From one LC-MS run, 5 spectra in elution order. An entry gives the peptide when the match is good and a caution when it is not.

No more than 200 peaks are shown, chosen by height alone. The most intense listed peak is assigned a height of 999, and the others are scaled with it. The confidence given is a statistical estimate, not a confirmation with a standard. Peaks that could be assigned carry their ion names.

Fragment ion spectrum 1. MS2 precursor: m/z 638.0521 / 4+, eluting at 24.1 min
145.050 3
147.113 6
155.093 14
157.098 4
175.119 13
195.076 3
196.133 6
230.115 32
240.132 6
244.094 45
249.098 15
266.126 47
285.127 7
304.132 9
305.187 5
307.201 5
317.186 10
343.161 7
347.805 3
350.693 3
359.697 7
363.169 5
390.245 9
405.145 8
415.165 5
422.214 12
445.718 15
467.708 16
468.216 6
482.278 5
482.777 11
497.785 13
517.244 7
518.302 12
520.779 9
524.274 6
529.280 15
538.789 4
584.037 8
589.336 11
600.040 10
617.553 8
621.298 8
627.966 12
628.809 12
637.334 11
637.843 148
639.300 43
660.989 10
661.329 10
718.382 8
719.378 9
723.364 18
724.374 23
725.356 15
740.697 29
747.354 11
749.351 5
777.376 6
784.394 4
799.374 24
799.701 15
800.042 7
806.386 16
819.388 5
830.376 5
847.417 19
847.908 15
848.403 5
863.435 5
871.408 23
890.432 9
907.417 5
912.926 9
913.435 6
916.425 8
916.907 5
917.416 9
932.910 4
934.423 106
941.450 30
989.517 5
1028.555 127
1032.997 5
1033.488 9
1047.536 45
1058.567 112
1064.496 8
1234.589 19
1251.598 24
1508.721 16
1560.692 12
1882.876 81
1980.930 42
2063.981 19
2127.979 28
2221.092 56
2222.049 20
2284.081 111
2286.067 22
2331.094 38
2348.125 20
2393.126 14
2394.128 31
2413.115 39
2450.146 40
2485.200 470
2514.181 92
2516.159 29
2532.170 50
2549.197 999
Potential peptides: none found

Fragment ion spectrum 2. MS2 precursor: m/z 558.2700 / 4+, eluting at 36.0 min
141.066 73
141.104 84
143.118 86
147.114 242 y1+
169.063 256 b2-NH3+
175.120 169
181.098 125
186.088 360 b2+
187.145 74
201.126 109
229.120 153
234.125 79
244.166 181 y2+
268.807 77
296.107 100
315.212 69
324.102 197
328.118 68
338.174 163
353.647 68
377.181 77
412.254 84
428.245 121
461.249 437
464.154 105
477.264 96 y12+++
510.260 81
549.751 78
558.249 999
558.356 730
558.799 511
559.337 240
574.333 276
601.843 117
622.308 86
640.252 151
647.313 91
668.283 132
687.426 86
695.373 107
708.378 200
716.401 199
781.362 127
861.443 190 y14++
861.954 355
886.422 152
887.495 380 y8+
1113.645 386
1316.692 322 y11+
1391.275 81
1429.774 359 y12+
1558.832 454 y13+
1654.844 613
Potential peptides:
1) GQYC[Carbamidomethyl]YELDEK[Carbamidomethyl]AVRPGYPK, probability 25%
2) GQYC[Carbamidomethyl]YELDE[Carbamidomethyl]KAVRPGYPK, probability 10%

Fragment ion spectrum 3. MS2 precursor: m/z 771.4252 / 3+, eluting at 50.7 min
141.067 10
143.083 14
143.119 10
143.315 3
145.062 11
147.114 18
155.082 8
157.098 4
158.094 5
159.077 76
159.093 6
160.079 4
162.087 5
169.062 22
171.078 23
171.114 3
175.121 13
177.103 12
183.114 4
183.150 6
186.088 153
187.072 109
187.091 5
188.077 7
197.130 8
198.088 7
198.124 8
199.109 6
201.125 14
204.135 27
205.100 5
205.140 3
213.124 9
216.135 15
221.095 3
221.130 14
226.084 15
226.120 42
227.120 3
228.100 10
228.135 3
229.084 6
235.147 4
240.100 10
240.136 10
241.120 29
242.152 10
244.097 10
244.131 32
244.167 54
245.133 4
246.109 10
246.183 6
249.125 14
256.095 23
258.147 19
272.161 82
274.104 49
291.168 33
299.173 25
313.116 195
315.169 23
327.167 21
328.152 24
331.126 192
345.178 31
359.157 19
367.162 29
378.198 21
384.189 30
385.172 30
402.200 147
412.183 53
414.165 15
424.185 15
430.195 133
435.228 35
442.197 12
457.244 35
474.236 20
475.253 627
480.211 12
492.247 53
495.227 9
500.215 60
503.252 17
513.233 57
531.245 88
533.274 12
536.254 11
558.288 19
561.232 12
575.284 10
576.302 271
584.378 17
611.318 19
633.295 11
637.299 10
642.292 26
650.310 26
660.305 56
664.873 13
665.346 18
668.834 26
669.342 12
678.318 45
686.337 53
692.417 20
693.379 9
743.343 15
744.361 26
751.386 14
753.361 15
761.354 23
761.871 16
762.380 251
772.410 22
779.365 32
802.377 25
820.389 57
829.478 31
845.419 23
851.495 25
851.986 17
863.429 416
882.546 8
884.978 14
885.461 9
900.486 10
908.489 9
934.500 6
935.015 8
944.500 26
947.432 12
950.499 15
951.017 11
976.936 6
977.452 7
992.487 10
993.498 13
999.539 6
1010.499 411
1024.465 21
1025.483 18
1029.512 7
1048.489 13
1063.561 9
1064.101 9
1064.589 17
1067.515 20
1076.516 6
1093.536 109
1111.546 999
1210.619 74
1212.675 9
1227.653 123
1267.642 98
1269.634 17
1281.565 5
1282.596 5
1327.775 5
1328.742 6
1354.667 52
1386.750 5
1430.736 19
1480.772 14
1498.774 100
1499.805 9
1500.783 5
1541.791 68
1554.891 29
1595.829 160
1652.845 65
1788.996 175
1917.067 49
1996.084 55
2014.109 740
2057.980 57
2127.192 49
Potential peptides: no peptide assigned

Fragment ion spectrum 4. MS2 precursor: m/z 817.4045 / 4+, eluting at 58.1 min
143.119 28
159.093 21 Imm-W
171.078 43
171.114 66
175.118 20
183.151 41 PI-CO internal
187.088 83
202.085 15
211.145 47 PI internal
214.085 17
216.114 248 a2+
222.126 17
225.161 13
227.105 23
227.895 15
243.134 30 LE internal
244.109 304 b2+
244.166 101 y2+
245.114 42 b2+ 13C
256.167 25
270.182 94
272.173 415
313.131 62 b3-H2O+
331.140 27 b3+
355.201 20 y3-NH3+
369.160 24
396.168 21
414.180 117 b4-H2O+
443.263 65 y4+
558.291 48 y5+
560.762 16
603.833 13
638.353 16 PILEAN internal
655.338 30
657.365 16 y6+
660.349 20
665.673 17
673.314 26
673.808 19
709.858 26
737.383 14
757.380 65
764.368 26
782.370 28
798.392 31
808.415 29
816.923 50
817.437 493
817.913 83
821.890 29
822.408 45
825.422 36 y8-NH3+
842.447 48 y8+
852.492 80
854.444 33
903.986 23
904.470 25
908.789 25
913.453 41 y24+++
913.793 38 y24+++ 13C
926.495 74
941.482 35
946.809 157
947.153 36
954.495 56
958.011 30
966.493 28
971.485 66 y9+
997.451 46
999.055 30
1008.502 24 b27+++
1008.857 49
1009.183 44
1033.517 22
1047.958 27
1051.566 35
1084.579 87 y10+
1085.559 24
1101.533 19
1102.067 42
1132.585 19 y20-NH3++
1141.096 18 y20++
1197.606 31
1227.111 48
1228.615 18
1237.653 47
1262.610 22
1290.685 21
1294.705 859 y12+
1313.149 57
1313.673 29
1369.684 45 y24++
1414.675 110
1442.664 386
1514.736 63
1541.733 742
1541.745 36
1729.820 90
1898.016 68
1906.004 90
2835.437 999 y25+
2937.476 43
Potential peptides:
1) GWSTPPIC[Carbamidomethyl]SFTK[Methyl]GE[Methyl]C[Carbamidomethyl]HVPILEANVDAQPK, probability 35%

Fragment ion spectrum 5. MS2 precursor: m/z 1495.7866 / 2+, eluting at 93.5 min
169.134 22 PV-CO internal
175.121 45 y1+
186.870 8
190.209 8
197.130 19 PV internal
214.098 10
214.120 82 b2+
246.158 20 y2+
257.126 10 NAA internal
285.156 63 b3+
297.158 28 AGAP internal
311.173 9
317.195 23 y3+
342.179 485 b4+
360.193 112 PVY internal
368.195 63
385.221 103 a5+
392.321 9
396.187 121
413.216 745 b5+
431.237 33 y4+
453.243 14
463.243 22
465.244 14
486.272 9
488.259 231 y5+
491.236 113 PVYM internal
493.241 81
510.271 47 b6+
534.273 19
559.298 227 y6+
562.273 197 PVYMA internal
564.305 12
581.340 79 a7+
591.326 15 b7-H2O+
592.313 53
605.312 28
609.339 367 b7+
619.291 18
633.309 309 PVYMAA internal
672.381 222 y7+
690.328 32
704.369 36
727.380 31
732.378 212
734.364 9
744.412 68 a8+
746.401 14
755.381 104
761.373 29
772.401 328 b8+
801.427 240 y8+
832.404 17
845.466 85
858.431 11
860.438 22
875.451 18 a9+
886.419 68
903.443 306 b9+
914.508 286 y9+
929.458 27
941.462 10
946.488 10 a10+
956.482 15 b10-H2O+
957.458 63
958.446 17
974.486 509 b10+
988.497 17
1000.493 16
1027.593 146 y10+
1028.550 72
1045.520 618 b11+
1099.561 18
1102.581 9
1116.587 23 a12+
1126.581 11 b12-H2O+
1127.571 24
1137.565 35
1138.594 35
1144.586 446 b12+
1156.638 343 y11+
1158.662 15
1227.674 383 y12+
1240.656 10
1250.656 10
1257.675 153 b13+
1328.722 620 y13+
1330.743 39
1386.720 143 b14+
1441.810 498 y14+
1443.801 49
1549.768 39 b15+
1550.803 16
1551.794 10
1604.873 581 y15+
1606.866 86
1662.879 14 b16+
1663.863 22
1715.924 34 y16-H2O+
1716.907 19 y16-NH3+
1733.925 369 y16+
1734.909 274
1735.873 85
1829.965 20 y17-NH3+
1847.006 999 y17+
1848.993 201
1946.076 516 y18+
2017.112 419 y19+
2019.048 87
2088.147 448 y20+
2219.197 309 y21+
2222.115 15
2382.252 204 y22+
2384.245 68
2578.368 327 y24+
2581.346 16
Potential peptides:
1) [Carbamidomethyl]-VGAGAPVYMAAVLEYLTAEILELAGNAAR, probability 40%

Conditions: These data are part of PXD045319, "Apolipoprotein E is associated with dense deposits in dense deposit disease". Source organism: Homo sapiens. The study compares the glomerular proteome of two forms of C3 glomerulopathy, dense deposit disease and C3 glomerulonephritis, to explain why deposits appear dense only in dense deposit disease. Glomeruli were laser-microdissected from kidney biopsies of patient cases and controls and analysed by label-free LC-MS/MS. Sample details: material: laser-microdissected glomeruli (FFPE kidney biopsy); clinical group: dense deposit disease. Proteins were proteolysed with trypsin.